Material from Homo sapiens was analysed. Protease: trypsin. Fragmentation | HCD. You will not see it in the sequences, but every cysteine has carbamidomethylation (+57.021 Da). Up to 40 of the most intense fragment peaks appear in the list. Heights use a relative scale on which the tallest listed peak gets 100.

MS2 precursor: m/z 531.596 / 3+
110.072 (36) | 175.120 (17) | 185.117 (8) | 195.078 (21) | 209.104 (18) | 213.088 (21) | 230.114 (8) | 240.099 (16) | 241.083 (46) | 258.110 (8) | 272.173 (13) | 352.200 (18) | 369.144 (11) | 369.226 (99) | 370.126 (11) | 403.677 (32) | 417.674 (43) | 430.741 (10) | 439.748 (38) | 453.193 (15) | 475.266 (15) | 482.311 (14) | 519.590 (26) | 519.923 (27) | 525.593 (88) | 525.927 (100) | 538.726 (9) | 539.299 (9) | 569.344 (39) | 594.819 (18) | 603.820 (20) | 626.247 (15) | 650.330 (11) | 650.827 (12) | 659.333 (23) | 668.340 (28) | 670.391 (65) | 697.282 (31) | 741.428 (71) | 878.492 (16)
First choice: QEEEQAHATSLPPR
Confidence: almost certain, 99%
Not ruled out: nothing close
Mods: none
Calculated mass: 1591.7590 Da
Share of listed intensity explained: 84%
Bond coverage: 12 of 13
Source protein: Oxysterols receptor LXR-alpha (NR1H3, Q13133)
Residues: 182-195
Organism: Homo sapiens
Ion assignments: 525.927 prec-H2O³⁺ M+1, 369.226 y3, 525.593 prec-H2O³⁺, 741.428 y7, 670.391 y6, 241.083 b2-NH3, 417.674 b7-H2O²⁺, 569.344 y5, 439.748 y8²⁺, 110.072 imm H, 697.282 b6-H2O, 668.340 y12²⁺, 659.333 y12-H2O²⁺, 603.820 y11²⁺, 352.200 y3-NH3, 209.104 int(AH), 175.120 y1, 878.492 y8, 240.099 b2-H2O, 453.193 b8-H2O²⁺, 475.266 y9²⁺, 626.247 b5-H2O, 482.311 y4, 272.173 y2, 369.144 b3-H2O, 370.126 b3-NH3, 430.741 y8-H2O²⁺, 539.299 y10²⁺, 185.117 y3²⁺, 230.114 a2, 258.110 b2